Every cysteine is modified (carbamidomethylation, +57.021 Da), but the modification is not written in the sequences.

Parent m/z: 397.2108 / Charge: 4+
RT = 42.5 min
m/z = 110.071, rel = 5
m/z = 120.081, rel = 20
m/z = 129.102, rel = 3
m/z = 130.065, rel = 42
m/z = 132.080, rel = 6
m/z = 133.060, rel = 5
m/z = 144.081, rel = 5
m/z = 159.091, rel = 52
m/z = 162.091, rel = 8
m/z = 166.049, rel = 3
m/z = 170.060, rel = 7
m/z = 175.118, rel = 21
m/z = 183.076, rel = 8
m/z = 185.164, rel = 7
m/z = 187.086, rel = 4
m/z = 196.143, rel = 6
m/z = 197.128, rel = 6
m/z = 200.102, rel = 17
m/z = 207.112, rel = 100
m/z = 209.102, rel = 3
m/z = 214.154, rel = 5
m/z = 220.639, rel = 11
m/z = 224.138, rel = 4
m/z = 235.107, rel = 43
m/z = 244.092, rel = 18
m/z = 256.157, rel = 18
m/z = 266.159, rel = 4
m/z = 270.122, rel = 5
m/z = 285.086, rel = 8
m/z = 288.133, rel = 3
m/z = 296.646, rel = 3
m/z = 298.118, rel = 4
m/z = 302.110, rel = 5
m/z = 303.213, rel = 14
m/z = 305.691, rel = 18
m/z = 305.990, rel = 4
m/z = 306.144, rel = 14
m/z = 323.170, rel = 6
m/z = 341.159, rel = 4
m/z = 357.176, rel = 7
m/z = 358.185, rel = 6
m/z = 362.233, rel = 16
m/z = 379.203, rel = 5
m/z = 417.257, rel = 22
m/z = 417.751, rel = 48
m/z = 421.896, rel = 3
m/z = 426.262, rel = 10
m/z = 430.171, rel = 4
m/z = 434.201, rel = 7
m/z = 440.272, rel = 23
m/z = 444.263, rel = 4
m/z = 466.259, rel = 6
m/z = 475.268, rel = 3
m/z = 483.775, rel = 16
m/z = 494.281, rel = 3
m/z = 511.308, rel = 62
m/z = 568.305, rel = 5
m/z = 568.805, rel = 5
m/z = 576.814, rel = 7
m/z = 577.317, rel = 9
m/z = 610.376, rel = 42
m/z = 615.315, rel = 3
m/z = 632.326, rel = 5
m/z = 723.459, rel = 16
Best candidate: SFAQWDQLVAHKR (0.99)
Modifications: none
Monoisotopic mass: 1584.8161 Da
Precursor error: -1.3 ppm
Protein: DNA-binding protein REPIN1 (REPIN1, Q9BWE0)
Protein positions: 185-197
Organism: Homo sapiens
Fragment annotation: 110.071 (imm H) | 120.081 (imm F) | 159.091 (imm W) | 175.118 (y1) | 200.102 (AQ internal) | 207.112 (a2) | 209.102 (AH internal) | 220.639 (y3++) | 235.107 (b2) | 244.092 (DQ internal) | 256.157 (y4++) | 266.159 (HK internal) | 288.133 (b3-H2O) | 302.110 (WD internal) | 303.213 (y2) | 305.691 (y5++) | 306.144 (b3) | 357.176 (DQL internal) | 362.233 (y6++) | 417.751 (y7-NH3++) | 426.262 (y7++) | 430.171 (QWD internal) | 434.201 (b4) | 440.272 (y3) | 475.268 (y8-NH3++) | 483.775 (y8++) | 494.281 (y4-NH3) | 511.308 (y4) | 568.305 (y9-NH3++) | 568.805 (y9-NH3++ iso1) | 576.814 (y9++) | 577.317 (y9++ iso1) | 610.376 (y5) | 632.326 (y10-NH3++) | 723.459 (y6)

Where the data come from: Organism: Homo sapiens. The proteins had been digested by trypsin. Precursors were fragmented using HCD.